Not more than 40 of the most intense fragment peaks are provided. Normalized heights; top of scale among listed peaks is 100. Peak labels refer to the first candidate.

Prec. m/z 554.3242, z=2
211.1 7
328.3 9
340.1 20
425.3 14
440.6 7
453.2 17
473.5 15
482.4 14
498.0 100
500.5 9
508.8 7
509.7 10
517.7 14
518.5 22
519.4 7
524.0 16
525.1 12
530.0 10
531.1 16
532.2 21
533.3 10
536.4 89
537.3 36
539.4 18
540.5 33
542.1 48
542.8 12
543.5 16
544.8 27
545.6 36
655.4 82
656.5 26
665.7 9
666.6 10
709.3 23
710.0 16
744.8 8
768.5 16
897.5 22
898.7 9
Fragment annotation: 655.4 = y6, 328.3 = y6(2+), 768.5 = y7 +I, 897.5 = y8 +E, 498.0 = y9(2+) +P, 211.1 = b2 +LP, 340.1 = b3 +E, 453.2 = b4 +I, 425.3 = a4, 545.6 = p-H2O(2+), 656.5 = y6+i, 898.7 = y8+i
Top hit: LPEIPSNIPK
Probability correct: 0.90
Lower-ranked matches: none
Mass error: +0.3 ppm; Matched intensity: 40%; Backbone bonds with an ion: 4 of 9; Source protein: Uncharacterized protein YOL098C (YOL098C, Q12496); Species: Saccharomyces cerevisiae; Observed mass: 1106.634 Da; Order not fixed by the main ion series: P5-K10

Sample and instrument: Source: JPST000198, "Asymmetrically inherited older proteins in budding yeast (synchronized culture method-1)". Sampled organism(s): Saccharomyces cerevisiae. Experimental condition: material: mother cells; treatment: alpha-factor synchronization; time: one cell cycle after G1 release; fraction: fraction 12. The proteins were cleaved with trypsin. Data were collected on LTQ Orbitrap. Fragment tolerance: 0.5 m/z.